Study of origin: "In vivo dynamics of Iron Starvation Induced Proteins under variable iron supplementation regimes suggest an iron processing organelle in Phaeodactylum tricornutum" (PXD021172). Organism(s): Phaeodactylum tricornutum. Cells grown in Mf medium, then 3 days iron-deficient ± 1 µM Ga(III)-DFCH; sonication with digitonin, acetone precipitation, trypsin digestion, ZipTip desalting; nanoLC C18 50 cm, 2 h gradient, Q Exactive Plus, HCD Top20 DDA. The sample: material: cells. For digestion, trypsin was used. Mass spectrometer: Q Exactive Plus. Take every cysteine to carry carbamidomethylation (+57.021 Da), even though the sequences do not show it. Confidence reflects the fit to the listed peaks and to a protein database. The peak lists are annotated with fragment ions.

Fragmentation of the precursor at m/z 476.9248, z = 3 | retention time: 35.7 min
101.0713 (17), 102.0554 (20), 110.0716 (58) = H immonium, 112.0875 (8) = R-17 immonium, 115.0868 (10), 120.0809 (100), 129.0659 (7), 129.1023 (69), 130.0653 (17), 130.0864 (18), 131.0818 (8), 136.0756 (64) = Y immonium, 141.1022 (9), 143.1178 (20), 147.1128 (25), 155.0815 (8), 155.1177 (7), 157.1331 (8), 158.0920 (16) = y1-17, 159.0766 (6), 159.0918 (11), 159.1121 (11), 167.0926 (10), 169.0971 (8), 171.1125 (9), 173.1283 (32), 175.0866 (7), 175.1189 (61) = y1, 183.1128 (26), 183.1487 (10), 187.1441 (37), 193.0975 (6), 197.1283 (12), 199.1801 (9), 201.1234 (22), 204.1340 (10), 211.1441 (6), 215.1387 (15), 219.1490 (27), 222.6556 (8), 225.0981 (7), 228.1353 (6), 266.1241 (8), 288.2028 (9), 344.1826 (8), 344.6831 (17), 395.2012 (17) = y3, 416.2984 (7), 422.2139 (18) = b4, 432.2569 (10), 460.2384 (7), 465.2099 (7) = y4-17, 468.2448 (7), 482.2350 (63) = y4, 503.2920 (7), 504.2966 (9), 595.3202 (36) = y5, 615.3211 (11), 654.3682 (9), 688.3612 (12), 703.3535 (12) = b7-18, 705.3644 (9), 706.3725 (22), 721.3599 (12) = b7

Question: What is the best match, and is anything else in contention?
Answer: NGIHPTTILSGYR
Confidence: 0.99

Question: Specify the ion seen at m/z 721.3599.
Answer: mz=721.3599; ion=b7; description=the first 7 residues (NGIHPTT), charge 1+